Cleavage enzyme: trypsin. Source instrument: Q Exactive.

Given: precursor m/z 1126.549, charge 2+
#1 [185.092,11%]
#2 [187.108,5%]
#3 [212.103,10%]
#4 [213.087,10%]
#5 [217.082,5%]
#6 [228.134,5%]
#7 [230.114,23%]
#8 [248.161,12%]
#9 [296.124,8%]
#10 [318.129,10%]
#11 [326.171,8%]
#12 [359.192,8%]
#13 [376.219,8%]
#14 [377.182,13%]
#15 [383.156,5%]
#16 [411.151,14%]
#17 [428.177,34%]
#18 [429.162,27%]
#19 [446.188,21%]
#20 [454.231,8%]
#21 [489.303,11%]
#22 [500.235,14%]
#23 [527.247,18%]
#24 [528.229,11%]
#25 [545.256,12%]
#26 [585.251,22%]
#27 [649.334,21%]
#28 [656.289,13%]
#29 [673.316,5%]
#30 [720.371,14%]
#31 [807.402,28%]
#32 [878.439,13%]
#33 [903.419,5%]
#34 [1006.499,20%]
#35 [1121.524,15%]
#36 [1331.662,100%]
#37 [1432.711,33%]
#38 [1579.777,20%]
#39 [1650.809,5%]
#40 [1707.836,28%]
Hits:
1. QTTDVGAFTPLDQASAC[+57.0215]LQTK, almost certain
Modified residues: carbamidomethylation on C17; Theoretical neutral mass: 2251.0791 Da; Cleavages seen: 16 of 20; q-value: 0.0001; Observed mass: 2251.083 Da
Peaks accounted for: {"1331.662": "y12+", "428.177": "b4-H2O+", "1432.711": "y13+", "807.402": "y7+", "1707.836": "y16+", "429.162": "b4-NH3+", "230.114": "b2+", "585.251": "b6-NH3+", "446.188": "b4+", "649.334": "y5+", "1006.499": "y9+", "1579.777": "y14+", "527.247": "b5-H2O+", "1121.524": "y10+", "720.371": "y6+", "878.439": "y8+", "377.182": "GAFT internal", "656.289": "b7-NH3+", "248.161": "y2+", "545.256": "b5+", "489.303": "y4+", "528.229": "b5-NH3+", "318.129": "TTD internal", "212.103": "b2-H2O+", "213.087": "b2-NH3+", "326.171": "PLD internal", "376.219": "y3+", "359.192": "y3-NH3+", "454.231": "PLDQ internal", "903.419": "b9-H2O+", "228.134": "VGA internal", "217.082": "TD internal", "673.316": "b7+", "1650.809": "y15+"}